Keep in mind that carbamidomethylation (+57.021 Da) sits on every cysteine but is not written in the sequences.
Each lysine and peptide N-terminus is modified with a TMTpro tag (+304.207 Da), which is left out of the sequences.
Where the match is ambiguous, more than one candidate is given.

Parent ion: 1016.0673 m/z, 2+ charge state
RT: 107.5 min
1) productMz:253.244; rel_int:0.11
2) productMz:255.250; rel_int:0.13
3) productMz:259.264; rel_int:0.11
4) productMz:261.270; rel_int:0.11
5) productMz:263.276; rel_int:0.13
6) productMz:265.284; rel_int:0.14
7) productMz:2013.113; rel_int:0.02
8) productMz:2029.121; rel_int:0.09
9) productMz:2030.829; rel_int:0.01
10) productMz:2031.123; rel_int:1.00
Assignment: GNPTVEVDLYTSK
Est. probability: 0.60
Fragment matches: precursor 2031.12

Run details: Derived from Cricetulus griseus. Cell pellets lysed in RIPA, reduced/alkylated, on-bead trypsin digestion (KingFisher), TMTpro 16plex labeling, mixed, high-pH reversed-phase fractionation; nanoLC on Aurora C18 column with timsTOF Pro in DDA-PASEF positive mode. Experimental condition: run type: fraction series; strain: CHO-K1 GS; material: cells; extract: tryptic peptides, high pH reversed-phase fraction; fraction: fraction 4. For digestion, trypsin was used. Data were collected on timsTOF Pro.